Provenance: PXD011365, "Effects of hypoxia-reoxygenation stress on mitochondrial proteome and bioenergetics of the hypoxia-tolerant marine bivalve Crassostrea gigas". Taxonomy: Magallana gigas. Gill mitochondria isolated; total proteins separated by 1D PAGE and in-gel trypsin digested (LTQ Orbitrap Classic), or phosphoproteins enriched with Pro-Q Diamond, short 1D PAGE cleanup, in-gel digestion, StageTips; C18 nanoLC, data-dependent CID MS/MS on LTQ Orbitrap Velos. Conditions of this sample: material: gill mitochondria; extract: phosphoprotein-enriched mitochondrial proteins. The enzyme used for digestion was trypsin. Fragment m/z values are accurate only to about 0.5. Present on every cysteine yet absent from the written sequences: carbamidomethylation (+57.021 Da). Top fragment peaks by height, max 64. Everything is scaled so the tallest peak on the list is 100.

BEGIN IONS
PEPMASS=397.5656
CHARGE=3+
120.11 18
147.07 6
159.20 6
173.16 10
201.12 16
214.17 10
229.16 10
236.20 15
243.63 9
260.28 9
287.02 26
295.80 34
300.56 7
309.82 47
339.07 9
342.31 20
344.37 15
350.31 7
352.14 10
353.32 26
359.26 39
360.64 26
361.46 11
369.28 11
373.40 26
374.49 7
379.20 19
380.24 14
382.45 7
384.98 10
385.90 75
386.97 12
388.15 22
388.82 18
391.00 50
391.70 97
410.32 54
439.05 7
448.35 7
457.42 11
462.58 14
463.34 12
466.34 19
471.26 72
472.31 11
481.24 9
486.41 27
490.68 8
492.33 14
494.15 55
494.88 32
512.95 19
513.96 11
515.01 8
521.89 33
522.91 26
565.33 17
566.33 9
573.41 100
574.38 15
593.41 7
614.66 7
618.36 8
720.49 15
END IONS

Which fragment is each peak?
573.41: y5+ | 391.70: prec-H2O+++ | 471.26: b4+ | 309.82: b5++ | 486.41: y4+ | 353.32: b6++ | 373.40: y3+ | 342.31: b3+ | 466.34: b8++ | 120.11: Imm-F | 720.49: y6+ | 344.37: b6-H2O++ | 574.38: y5+ iso1 | 236.20: b4++ | 472.31: b4+ iso1 | 457.42: b8-H2O++ | 214.17: b2+ | 260.28: y2+ | 618.36: b5+ | 374.49: y3+ iso1 | 147.07: y1+

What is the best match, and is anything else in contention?
RGQEFSLILK
Est. probability: 90%

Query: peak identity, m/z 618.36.
Ion: b5+. m/z: 618.36. Corresponds to the first 5 residues (RGQEF), charge 1+.

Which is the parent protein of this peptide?
protein-glutamine gamma-glutamyltransferase (CGI_10009854, K1QKI2), residues 192 to 201; it is shared, with other genes numbering 4.